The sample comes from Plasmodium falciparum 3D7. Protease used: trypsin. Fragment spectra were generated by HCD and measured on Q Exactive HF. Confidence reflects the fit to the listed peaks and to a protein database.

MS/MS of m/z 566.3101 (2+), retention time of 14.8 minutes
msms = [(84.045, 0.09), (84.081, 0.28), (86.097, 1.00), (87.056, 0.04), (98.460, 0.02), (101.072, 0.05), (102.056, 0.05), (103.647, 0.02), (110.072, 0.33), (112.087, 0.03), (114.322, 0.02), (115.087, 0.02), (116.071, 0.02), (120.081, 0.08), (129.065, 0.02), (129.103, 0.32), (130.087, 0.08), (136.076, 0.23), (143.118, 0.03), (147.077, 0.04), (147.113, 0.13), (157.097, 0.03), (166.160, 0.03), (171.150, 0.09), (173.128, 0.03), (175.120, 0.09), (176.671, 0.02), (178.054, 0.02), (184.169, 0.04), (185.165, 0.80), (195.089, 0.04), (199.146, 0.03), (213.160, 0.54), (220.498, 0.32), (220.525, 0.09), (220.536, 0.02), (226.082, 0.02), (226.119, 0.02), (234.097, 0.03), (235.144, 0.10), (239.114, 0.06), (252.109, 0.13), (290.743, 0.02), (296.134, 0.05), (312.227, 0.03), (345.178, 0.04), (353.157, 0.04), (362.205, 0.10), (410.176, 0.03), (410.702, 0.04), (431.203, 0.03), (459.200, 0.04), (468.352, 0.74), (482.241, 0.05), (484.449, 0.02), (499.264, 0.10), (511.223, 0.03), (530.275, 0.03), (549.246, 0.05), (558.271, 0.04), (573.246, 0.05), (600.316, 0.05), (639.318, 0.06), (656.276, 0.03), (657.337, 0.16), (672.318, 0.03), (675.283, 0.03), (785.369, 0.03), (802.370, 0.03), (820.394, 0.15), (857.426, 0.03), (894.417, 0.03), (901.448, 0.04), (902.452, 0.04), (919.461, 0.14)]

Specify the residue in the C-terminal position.
K (lysine).

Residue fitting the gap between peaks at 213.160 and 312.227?
The peaks are 99.067 apart, matching valine (V) with residue mass 99.068.

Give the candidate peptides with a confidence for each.
IVVYGTHNTK, probability 99%

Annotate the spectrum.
{"y1": 147.113, "y3": 362.205, "y4": 499.264, "y5": 600.316, "y6": 657.337, "y7": 820.394, "y7^2+": 410.702, "y8": 919.461, "b2": 213.160, "b3": 312.227, "y1-H2O": 129.103, "y1-NH3": 130.087, "y3-NH3": 345.178, "y4-NH3": 482.241, "y6-H2O": 639.318, "y7-H2O": 802.370, "y8-H2O": 901.448, "y8-NH3": 902.452, "a2": 185.165, "int VV-CO": 171.150, "int VV": 199.146, "int TH": 239.114, "int HN": 252.109, "int GTH": 296.134, "int THN": 353.157, "int GTHN": 410.176, "int YGTH": 459.200, "immonium K-NH3": 84.081, "immonium L/I": 86.097, "immonium N": 87.056, "immonium H": 110.072, "immonium Y": 136.076}

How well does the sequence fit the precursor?
The theoretical m/z is 566.3115, which gives an error of -2.4 ppm.

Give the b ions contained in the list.
b2 and b3.

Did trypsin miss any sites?
Zero.

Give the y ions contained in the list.
y1, y3, y4, y5, y6, y7 and y8.